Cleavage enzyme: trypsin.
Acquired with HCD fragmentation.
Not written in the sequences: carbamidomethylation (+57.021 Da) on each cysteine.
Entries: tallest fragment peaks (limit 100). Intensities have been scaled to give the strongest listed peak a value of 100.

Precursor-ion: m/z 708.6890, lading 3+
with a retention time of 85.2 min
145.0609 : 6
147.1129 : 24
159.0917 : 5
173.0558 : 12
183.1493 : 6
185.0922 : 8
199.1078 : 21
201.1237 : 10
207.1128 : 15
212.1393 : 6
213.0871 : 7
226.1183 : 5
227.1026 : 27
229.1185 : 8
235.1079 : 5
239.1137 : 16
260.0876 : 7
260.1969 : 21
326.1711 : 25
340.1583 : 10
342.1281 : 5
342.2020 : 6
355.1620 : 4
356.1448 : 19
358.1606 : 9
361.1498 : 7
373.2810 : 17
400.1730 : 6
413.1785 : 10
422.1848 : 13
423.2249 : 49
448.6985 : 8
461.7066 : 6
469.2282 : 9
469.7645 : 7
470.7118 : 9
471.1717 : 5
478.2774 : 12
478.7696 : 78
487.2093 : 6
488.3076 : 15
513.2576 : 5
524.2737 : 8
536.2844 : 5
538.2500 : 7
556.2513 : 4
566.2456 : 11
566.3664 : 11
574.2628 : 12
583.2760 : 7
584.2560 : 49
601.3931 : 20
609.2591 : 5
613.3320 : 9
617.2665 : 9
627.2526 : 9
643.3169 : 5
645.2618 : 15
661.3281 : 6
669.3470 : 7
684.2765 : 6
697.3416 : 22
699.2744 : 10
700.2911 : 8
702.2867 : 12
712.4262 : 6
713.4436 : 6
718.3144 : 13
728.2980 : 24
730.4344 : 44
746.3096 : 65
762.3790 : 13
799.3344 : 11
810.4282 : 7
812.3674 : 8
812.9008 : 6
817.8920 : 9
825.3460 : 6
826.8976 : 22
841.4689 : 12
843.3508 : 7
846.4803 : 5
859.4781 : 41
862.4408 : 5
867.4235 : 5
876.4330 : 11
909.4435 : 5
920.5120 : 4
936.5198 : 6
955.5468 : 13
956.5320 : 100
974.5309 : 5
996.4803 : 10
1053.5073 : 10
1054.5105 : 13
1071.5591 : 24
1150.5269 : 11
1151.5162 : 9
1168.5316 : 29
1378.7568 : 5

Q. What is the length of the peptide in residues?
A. 19 residues long.

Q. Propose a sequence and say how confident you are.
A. GDSFTHTPPLDPQ(deam)ELDILK, 99%

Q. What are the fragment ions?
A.
| m/z | ion |
|---|---|
| 145.0609 | a2 |
| 147.1129 | y1 |
| 173.0558 | b2 |
| 185.0922 | int. DP-CO |
| 199.1078 | int. TP |
| 201.1237 | int. LD-CO |
| 207.1128 | int. SF-CO |
| 213.0871 | int. DP |
| 227.1026 | int. PQ(deam) |
| 229.1185 | int. LD |
| 235.1079 | int. SF |
| 239.1137 | int. TH |
| 260.0876 | b3 |
| 260.1969 | y2 |
| 326.1711 | int. PLD |
| 342.1281 | int. DPQ(deam) |
| 342.2020 | int. LDI |
| 356.1448 | int. PQ(deam)E |
| 358.1606 | int. ELD |
| 373.2810 | y3 |
| 413.1785 | b8-H2O^2+ |
| 422.1848 | b8^2+ |
| 423.2249 | int. PPLD |
| 461.7066 | b9-H2O^2+ |
| 469.2282 | int. PQ(deam)EL |
| 469.7645 | y8-H2O^2+ |
| 470.7118 | b9^2+ |
| 471.1717 | int. DPQ(deam)E |
| 478.7696 | y8^2+ |
| 488.3076 | y4 |
| 536.2844 | y9^2+ |
| 584.2560 | int. PQ(deam)ELD |
| 601.3931 | y5 |
| 617.2665 | a6 |
| 627.2526 | b6-H2O |
| 645.2618 | b6 |
| 697.3416 | int. PQ(deam)ELDI |
| 712.4262 | y6-H2O |
| 718.3144 | a7 |
| 728.2980 | b7-H2O |
| 730.4344 | y6 |
| 746.3096 | b7 |
| 825.3460 | b8-H2O |
| 841.4689 | y7-H2O |
| 859.4781 | y7 |
| 956.5320 | y8 |
| 1053.5073 | b10 |
| 1054.5105 | b10 isotope |
| 1071.5591 | y9 |
| 1150.5269 | b11-H2O |
| 1168.5316 | b11 |
| 1378.7568 | y12 |

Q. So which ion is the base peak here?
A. The ion y8 accounts for m/z 956.5320: the last 8 residues (PQELDILK), charge 1+.